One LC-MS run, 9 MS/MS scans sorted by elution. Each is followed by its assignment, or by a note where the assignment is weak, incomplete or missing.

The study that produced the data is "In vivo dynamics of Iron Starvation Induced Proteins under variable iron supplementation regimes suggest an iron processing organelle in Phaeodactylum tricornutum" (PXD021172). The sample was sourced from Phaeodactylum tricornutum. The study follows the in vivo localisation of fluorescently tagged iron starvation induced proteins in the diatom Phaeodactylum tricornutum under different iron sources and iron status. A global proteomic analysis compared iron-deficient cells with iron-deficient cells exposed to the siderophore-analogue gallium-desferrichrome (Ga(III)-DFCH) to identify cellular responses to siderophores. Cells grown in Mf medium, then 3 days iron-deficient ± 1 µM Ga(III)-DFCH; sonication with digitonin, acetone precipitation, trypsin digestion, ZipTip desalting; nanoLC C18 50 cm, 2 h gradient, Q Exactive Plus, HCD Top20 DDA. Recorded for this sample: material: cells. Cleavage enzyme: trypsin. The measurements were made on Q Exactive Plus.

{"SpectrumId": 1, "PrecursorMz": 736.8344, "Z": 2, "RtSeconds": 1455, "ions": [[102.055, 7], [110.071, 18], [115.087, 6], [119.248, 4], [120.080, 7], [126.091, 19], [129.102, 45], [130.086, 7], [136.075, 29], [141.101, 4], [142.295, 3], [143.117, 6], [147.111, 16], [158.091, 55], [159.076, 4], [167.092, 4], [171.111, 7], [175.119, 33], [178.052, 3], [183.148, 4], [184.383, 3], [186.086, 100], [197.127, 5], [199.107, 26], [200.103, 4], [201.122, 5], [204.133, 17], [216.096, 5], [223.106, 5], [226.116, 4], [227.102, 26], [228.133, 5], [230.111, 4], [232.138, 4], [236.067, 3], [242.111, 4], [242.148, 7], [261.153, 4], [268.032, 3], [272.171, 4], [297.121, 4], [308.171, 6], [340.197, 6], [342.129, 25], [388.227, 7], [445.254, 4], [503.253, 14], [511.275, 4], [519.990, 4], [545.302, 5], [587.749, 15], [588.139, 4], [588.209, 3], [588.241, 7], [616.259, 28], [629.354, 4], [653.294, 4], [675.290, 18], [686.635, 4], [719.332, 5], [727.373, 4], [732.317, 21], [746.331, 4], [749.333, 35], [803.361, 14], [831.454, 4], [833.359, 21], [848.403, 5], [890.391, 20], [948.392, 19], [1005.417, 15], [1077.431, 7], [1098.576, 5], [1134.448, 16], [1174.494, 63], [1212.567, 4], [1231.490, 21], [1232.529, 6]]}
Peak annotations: imm E (102.055), y1-NH3 (158.091), y1 (175.119), int. SAG (216.096), b3 (242.148), int. PED (342.129), y3 (388.227), y4 (503.253), y11^2+ (616.259), y6 (732.317), y7 (803.361), y8 (890.391), y9 (1005.417), y10 (1134.448)
Possible peptides:
* GALPEDSAGD[+57.0215]DNVR 55%
* [+57.0215]-GALPEDSAGDDNVR 15%

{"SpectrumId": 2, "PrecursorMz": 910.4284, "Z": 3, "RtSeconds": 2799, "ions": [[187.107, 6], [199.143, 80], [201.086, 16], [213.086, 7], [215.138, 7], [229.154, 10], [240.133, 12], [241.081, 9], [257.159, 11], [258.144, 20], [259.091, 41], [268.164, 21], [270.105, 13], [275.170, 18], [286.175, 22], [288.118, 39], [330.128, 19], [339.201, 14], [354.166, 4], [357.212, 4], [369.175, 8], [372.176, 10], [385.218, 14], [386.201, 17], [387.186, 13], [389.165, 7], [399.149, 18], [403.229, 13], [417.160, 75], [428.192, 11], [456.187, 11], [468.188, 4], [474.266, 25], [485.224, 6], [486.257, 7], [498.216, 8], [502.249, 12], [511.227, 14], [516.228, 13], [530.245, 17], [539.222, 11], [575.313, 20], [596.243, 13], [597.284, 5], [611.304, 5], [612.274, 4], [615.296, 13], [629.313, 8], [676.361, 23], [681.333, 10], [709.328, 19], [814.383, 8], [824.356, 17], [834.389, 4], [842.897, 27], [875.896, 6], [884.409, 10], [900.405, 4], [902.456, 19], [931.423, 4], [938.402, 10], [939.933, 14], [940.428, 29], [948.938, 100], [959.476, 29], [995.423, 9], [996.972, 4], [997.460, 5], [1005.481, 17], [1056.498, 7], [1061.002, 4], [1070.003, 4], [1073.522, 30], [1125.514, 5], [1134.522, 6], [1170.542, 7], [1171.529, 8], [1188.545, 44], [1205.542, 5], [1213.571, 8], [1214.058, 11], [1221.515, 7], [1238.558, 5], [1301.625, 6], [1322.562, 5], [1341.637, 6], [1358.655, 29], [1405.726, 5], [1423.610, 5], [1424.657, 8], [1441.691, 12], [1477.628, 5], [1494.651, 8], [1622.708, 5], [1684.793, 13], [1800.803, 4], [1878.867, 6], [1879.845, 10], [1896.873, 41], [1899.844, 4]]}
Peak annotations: y2-NH3 (187.107), a2 (215.138), b4-H2O (369.175), b4 (387.186), b5 (486.257), y15^2+ (834.389), b10-H2O (940.428), y22^2+ (1170.542), y23-NH3^2+ (1205.542), y23^2+ (1214.058)
Possible peptides:
* LEGSVADNTATAWTISWDSMIDGTGK picked at isotope +3 50%

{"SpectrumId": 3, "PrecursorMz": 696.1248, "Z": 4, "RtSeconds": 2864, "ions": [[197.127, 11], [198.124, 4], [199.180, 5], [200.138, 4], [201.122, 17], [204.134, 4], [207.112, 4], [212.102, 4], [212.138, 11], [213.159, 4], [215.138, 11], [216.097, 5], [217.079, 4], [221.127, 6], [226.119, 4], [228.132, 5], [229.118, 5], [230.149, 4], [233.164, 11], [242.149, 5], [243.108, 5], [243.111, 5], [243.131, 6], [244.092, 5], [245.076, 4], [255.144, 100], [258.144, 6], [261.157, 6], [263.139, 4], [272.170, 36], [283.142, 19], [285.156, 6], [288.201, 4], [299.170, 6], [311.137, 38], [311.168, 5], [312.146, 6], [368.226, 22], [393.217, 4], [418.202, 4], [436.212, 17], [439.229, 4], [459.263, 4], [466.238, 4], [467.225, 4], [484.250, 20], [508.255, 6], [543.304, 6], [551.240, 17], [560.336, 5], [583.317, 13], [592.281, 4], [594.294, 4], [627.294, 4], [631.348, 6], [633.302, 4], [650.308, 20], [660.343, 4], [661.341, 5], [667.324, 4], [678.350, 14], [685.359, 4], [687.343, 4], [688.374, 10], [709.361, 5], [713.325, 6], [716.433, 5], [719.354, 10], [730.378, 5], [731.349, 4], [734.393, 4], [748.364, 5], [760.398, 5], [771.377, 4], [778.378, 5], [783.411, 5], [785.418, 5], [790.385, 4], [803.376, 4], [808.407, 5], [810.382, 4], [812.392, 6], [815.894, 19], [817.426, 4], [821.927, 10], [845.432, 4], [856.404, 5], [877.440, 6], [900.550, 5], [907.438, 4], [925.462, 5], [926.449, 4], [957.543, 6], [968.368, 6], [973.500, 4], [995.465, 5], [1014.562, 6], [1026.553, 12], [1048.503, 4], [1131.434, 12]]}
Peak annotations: b2 (285.156), b4-H2O (466.238), b4-NH3 (467.225), b4 (484.250), y5-NH3 (543.304), y5 (560.336), b5 (583.317), y7 (716.433), b6 (730.378), y16^2+ (821.927), b16^2+ (877.440), y9 (900.550), y20^2+ (1026.553)
Possible peptides:
* [+57.0215]-INQAVFPALQGGPHEHQIAGVATQLK 30%

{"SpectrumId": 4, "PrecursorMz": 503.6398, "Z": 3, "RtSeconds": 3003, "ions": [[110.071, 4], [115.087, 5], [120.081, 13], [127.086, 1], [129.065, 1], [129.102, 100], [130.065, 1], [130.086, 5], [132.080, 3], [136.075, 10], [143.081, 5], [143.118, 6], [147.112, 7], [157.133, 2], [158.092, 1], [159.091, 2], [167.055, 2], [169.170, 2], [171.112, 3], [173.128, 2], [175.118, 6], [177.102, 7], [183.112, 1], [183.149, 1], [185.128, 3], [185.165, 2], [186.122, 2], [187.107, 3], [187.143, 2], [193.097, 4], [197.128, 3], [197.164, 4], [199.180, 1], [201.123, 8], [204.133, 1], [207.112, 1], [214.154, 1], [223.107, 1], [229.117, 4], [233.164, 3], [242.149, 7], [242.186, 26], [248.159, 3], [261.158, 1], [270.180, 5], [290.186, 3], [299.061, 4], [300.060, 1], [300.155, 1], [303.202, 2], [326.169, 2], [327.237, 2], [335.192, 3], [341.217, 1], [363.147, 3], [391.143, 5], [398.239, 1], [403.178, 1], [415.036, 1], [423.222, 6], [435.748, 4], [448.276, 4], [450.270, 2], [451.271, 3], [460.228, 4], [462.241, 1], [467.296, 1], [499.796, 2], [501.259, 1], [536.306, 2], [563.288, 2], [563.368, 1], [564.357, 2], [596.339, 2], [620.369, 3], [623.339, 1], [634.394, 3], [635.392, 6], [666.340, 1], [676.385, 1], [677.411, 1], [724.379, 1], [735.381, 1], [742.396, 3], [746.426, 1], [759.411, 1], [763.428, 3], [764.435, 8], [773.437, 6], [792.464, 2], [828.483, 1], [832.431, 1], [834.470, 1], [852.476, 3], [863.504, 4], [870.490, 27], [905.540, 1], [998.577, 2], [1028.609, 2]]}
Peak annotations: int. AG (129.065), a1 (129.102), y1-NH3 (130.086), int. GI-CO (143.118), y1 (147.112), int. LA-CO (157.133), int. GI (171.112), int. LS-CO (173.128), int. LS-H2O (183.112), int. LA (185.128), int. LS (201.123), int. LD (229.117), int. LAG (242.149), a2 (242.186), y2 (248.159), b2 (270.180), int. PLD (326.169), y3 (335.192), b3 (341.217), b4 (398.239), int. PPLD (423.222), y8^2+ (435.748), y4 (448.276), y9^2+ (499.796), int. PPLDL (536.306), y12^2+ (620.369), int. PPLDLS (623.339), y6 (676.385), y7 (773.437), y8-H2O (852.476), y8 (870.490), y9 (998.577)
Possible peptides:
* [+57.0215]-VLAGIKPPLDLSTK 70%

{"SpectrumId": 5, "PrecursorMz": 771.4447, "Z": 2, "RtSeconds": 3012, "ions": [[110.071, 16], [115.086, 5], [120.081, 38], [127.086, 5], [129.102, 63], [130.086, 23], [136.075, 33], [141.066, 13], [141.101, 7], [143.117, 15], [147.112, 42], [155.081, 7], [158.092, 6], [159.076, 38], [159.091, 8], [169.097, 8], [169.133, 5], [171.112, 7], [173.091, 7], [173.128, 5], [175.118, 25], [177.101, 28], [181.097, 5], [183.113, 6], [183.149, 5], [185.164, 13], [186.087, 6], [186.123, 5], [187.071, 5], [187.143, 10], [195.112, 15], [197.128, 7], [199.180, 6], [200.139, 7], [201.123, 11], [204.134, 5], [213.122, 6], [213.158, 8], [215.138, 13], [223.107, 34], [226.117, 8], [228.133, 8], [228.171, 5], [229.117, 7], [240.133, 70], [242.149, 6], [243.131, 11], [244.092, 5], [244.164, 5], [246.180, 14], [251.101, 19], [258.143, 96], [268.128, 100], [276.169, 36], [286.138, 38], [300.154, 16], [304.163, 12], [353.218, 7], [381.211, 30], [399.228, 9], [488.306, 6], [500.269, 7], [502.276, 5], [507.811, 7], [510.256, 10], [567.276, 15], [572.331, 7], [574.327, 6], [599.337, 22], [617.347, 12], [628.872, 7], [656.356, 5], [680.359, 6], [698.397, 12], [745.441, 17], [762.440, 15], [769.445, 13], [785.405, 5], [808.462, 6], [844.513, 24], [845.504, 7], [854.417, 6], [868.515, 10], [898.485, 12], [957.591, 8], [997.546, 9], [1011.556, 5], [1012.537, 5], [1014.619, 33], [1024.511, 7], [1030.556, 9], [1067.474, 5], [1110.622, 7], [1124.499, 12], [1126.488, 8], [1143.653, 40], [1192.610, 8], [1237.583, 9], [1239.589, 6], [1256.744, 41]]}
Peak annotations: y1-H2O (129.102), y1-NH3 (130.086), int. GI-CO (143.117), y1 (147.112), a1 (159.076), int. GI (171.112), int. VI-CO (185.164), int. EG (187.071), int. VI (213.158), int. IE-CO (215.138), y2-H2O (228.171), int. IE (243.131), y2 (246.180), a2 (258.143), b2-H2O (268.128), b2 (286.138), int. IEG (300.154), b3-H2O (381.211), b3 (399.228), y4 (488.306), int. KEEL (500.269), y9^2+ (507.811), b4-H2O (510.256), b5-H2O (567.276), y10^2+ (572.331), y5-H2O (599.337), y5 (617.347), y11^2+ (628.872), b6-H2O (680.359), b12^2+ (698.397), y6 (745.441), p-H2O^2+ (762.440), y7 (844.513), y8 (957.591), y9 (1014.619), y10 (1143.653), y11 (1256.744)
Possible peptides:
* E[+57.0215]VIEGIVKEELVK 65%
* [+57.0215]-EVIEGIVKEELVK 20%

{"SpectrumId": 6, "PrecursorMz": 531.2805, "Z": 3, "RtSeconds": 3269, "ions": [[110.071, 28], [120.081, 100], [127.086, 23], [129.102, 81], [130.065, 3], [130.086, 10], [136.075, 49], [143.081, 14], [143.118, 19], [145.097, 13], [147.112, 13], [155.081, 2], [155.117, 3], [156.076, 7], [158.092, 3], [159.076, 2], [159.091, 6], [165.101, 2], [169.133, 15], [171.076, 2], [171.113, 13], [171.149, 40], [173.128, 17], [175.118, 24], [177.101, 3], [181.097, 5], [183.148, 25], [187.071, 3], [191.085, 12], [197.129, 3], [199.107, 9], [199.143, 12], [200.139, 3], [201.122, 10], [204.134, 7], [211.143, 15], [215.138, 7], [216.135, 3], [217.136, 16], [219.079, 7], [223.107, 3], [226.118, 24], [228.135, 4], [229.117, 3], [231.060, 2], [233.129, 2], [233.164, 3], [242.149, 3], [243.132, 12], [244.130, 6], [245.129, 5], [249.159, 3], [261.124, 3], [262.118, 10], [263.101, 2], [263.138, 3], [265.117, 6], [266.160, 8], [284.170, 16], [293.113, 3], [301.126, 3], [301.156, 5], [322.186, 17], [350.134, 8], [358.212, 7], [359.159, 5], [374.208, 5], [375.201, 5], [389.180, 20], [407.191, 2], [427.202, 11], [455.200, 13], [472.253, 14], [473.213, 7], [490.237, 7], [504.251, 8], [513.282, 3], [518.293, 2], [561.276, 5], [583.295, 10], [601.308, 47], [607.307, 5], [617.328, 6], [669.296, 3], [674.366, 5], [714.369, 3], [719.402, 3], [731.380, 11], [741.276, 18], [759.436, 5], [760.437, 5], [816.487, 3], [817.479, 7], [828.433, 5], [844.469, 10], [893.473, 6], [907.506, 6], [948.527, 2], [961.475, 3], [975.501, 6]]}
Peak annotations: imm H (110.071), imm F (120.081), int. PG-CO (127.086), a1 (129.102), y1-NH3 (130.086), imm Y (136.075), y1 (147.112), int. PG (155.081), int. PI-CO (183.148), int. NI-CO (200.139), int. PI (211.143), a2 (216.135), b2-H2O (226.118), int. NI (228.135), int. YP-CO (233.129), b2 (244.130), int. YP (261.124), int. FN (262.118), y2-H2O (266.160), y2 (284.170), int. YH (301.126), y5^2+ (301.156), int. PIF (358.212), int. YPI (374.208), int. IFN (375.201), b3-H2O (389.180), b3 (407.191), int. PGYH (455.200), int. PIFN (472.253), y5 (601.308), b5 (617.328), y7 (828.433), y8 (975.501)
Possible peptides:
* [+57.0215]-VSYPIFNIPGYHK 70%

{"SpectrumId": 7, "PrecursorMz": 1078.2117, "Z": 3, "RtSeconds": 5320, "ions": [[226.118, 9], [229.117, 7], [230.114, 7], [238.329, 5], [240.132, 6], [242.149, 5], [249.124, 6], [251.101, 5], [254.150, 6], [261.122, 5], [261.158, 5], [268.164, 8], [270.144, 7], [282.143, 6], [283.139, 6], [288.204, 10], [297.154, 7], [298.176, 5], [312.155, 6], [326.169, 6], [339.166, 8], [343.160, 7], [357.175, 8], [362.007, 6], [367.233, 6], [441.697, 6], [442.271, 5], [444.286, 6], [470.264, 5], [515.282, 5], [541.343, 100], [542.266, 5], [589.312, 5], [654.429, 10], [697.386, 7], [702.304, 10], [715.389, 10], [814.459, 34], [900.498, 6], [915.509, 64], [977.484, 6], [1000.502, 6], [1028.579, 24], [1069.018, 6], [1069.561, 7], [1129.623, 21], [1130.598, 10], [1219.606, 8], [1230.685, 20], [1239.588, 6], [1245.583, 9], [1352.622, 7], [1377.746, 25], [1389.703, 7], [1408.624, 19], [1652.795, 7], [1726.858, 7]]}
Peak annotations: int. FT (249.124), int. PGV (254.150), int. IPG (268.164), b3-H2O (270.144), y2 (288.204), int. IPGV (367.233), y4 (444.286), b5 (515.282), y5 (541.343), y6 (654.429), b7-H2O (697.386), b7 (715.389), y7 (814.459), y8 (915.509), y9 (1028.579), y10 (1129.623), y11 (1230.685), y12 (1377.746), y14-NH3 (1652.795), y15 (1726.858)
Possible peptides:
* SSLLNSLTTTESEAAGYEFTTLTC[+57.0215]IPGVLR picked at isotope +1 90%

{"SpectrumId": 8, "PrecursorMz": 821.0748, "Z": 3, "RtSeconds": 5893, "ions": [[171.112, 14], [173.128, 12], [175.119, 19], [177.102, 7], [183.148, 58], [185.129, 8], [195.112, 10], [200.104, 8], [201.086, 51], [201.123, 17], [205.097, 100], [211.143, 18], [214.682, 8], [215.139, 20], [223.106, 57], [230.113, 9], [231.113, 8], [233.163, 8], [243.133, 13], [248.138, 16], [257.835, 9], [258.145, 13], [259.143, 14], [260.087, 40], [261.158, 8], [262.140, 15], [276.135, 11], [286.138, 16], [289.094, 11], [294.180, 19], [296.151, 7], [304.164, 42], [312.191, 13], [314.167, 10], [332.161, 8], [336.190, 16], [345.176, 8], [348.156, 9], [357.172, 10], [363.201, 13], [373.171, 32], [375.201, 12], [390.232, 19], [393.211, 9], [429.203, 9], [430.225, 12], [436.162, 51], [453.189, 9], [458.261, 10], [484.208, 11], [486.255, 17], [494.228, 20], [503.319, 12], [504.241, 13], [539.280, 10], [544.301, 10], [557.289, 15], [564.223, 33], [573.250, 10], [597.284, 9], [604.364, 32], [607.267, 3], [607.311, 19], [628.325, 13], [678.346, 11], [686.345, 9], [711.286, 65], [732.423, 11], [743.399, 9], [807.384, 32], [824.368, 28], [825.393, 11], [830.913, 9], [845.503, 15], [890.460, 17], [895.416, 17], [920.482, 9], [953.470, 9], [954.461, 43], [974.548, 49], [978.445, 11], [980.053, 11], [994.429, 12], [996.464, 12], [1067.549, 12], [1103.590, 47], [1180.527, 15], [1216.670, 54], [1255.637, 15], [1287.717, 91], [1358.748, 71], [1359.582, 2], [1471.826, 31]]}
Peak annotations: a2 (248.138), y2-H2O (258.145), b2 (276.135), int. TPI-H2O (294.180), y5^2+ (304.164), int. TPI (312.191), int. FEA (348.156), b3 (436.162), y4 (494.228), b4 (564.223), y5 (607.311), y11^2+ (628.325), y6 (678.346), b5 (711.286), y7-CH4SO (743.399), y7 (807.384), b6 (824.368), y8-CH4SO (890.460), b7 (895.416), y8 (954.461), b8-H2O (978.445), b8 (996.464), y9 (1067.549), y11 (1255.637)
Possible peptides:
* [+57.0215]-AFC[+57.0215]QFIATPITSLFEAIM[+15.9949]AEK 75%

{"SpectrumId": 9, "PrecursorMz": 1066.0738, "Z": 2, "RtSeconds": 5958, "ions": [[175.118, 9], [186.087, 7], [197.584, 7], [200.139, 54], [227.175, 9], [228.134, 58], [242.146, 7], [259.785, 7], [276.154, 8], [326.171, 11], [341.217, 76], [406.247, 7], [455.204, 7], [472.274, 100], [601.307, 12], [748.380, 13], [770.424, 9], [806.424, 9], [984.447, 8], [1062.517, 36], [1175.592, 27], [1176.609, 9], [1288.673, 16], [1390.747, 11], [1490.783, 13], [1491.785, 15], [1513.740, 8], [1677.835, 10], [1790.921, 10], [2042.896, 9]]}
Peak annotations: a2 (200.139), int. LL (227.175), b2 (228.134), y2 (276.154), int. EPV (326.171), b3 (341.217), y4 (472.274), y5 (601.307), y6 (748.380), y9 (1062.517), y10 (1175.592), y11 (1288.673), y13 (1490.783), y13 isotope (1491.785)
Possible peptides:
* NLLLDATTLINEAFEPVEK picked at isotope +1 99%